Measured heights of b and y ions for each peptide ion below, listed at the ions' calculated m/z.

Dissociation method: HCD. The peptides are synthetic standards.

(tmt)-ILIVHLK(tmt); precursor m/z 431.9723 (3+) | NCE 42
313.71	120	y3++
343.25	579	b1
376.28	569	y1
456.34	999	b2
489.36	519	y2
569.42	480	b3
626.42	80	y3
668.49	120	b4
725.49	10	y4

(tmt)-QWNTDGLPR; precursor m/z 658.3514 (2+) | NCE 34
175.12	290	y1
272.17	210	y2
358.23	380	b1
385.26	30	y3
442.28	999	y4
544.31	120	b2
557.30	40	y5
658.35	939	y6
759.40	50	b4
772.39	70	y7
874.43	320	b5
931.45	310	b6
958.47	140	y8
1044.53	60	b7

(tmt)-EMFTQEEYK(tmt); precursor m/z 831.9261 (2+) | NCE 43
359.21	999	b1
376.28	390	y1
490.25	500	b2
539.34	230	y2
637.32	250	b3
668.38	120	y3
738.37	140	b4
797.42	70	y4
866.43	100	b5
925.48	40	y5
995.47	80	b6
1026.53	50	y6
1124.51	40	b7

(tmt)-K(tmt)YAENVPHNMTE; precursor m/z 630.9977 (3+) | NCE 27
148.06	46	y1
249.11	138	y2
294.22	31	b1++
375.75	15	b2++
380.15	15	y3
411.27	15	b3++
475.79	46	b4++
494.19	46	y4
532.81	246	b5++
582.34	999	b6++
630.87	169	b7++
699.40	261	b8++
728.30	108	y6
756.42	77	b9++
821.94	31	b10++
1163.68	15	b6

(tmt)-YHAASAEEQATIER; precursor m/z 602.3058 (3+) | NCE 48
175.12	849	y1
265.65	999	b2++
301.17	490	b3++
304.16	110	y2
336.69	200	b4++
380.20	110	b5++
393.23	769	b1
417.25	80	y3
518.29	130	y4
530.29	899	b2
589.33	200	y5
601.33	260	b3
672.37	110	b4
717.39	110	y6
759.40	70	b5
830.44	40	b6
846.43	80	y7
975.47	30	y8
1046.51	40	y9

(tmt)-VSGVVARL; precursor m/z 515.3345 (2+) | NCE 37
132.10	105	y1
288.20	105	y2
329.24	683	b1
359.24	53	y3
416.27	158	b2
449.79	789	b7++
473.29	368	b3
572.36	999	b4
614.40	105	y6
671.43	579	b5
701.43	473	y7
742.47	263	b6